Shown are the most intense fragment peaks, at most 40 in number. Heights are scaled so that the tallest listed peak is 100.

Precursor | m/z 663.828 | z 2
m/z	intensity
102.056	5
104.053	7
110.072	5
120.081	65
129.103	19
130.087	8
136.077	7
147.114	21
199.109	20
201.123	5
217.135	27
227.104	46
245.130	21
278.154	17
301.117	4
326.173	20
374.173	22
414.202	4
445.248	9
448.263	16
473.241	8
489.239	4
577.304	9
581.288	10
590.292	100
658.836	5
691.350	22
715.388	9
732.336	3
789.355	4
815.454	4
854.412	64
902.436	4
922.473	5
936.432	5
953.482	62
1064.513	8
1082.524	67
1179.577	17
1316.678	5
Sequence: FPEVYNEGLMK - confident
PTMs: none
Formula: C61H91N13O18S
Monoisotopic mass: 1325.6326 Da
Matched intensity: 93%
Cleavages seen: 9 of 10
Source protein: Global transcriptional regulator CodY (codY, A0A8S0XCK3)
Residues: 73-83
Protein's organism: Acididesulfobacillus acetoxydans
Measured neutral mass: 1325.641 Da
Explained peaks:
590.292 → y10²⁺
1082.524 → y9
120.081 → imm F
854.412 → y7
953.482 → y8
227.104 → int. PE
217.135 → a2
374.173 → b3
691.350 → y6
245.130 → b2
147.114 → y1
199.109 → int. PE-CO
326.173 → int. PEV
129.103 → y1-H2O
278.154 → y2
1179.577 → y10
448.263 → y4
581.288 → y10-H2O²⁺
577.304 → y5
445.248 → a4
1064.513 → y9-H2O
130.087 → y1-NH3
473.241 → b4
136.077 → imm Y
104.053 → imm M
102.056 → imm E
414.202 → int. NEGL
489.239 → int. PEVY
301.117 → int. NEG
732.336 → b6-H2O

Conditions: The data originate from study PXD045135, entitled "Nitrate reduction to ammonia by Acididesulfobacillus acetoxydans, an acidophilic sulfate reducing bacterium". Source species: Acididesulfobacillus acetoxydans. Sample conditions: strain: DSM 29876; material: cells; medium: anoxic basal medium with glycerol and yeast extract; time: mid-exponential phase; treatment: nitrate as electron acceptor (20 mM nitrate). Digested with trypsin. Spectra were recorded on Orbitrap Exploris 480 using HCD fragmentation.